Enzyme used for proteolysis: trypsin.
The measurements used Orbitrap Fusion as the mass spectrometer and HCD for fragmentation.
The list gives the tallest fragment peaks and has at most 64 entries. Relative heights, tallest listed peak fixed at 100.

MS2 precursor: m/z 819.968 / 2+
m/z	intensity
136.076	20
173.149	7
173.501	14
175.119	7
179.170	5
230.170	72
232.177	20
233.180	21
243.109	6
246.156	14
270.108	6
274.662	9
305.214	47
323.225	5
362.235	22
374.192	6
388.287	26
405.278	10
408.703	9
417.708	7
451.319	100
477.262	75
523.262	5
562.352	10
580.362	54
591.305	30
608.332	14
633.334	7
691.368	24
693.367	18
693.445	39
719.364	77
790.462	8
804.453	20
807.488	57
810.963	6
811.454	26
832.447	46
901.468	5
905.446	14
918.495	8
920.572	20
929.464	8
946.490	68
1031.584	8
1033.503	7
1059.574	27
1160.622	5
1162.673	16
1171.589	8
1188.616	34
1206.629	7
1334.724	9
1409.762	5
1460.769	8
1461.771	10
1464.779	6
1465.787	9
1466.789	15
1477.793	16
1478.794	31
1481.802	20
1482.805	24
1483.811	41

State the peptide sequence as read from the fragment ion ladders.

Since the precursor at m/z 819.968 has charge 2+, its neutral mass is 1637.921 Da.

y series, read from the C-terminus, starting from water plus a proton (19.018):
y1 451.319: +432.301 = K(+304.21)
y2 580.362: +129.043 = E
y3 693.445: +113.083 = L/I
y4 807.488: +114.043 = N
y5 920.572: +113.084 = L/I
y7 1162.673: +242.101 = a mass that would fit N + Q
MH+ minus the last y ion: 476.26 = a mass that would fit D + G, after taking off the terminal +304.21

We read the b series from the N-terminus, starting from a proton (1.007):
b1 362.235: +361.228 = G with the terminal +304.21
b2 477.262: +115.027 = D
b3 591.305: +114.043 = N
b4 719.364: +128.059 = Q
b5 832.447: +113.083 = L/I
b6 946.490: +114.043 = N
b7 1059.574: +113.084 = L/I
b8 1188.616: +129.042 = E
Subtract the last b ion from the whole peptide (MH+, less water): 432.30 = K(+304.21)

The peptide in the match is [+304.2071]-GDNQLNLEK[+304.2071], at 1637.923 Da by calculation. The steps do not tell L from I, so the letters chosen there are not shown by the ladders.

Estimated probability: 0.99
Peak assignments:
mz,ion
243.109,int(NQ)
305.214,tag ion
362.235,b1+
451.319,y1+
477.262,b2+
562.352,y2-H2O+
580.362,y2+
591.305,b3+
691.368,a4+
693.445,y3+
719.364,b4+
790.462,y4-NH3+
804.453,a5+
807.488,y4+
810.963,parent-H2O++
811.454,parent-NH3++
832.447,b5+
918.495,a6+
920.572,y5+
929.464,b6-NH3+
946.490,b6+
1031.584,a7+
1059.574,b7+
1160.622,a8+
1162.673,y7+
1171.589,b8-NH3+
1188.616,b8+